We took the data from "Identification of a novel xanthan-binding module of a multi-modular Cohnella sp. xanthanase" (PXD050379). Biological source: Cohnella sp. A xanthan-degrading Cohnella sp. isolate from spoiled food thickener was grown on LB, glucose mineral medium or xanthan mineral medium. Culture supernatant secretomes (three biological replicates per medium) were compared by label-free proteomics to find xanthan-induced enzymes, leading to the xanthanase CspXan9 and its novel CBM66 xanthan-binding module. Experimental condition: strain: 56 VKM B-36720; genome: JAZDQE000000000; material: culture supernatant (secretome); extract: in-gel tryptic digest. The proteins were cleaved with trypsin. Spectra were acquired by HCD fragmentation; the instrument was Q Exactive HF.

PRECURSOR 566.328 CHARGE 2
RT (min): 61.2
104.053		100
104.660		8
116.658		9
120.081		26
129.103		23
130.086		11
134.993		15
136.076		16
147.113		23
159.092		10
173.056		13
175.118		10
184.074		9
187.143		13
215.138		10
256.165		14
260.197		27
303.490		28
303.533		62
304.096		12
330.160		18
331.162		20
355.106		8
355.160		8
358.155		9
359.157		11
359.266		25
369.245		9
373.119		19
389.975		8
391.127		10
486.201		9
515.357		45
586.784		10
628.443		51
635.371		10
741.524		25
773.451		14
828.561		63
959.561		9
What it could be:
1. DGMSLIGVVLK, 99%
Mods: none
Monoisotopic mass: 1130.6369 Da
Bonds covered: 8 of 10
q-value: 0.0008
Protein match: D-alanyl-D-alanine carboxypeptidase family protein (KB449_13825, A0ABT6TGU3)
Position in protein: 249-259
Precursor neutral mass: 1130.641 Da
Order not shown by the fragments: D1-G2, G7-V8
Fragment ions: imm(M) 104.053, y8+ 828.561, y6+ 628.443, y5+ 515.357, y2+ 260.197, y7+ 741.524, y3+ 359.266, y1+ 147.113, y1-H2O+ 129.103, b4-H2O+ 373.119, internal-GVV 256.165, b2+ 173.056, b3+ 304.096, y1-NH3+ 130.086, b4+ 391.127, b5-H2O+ 486.201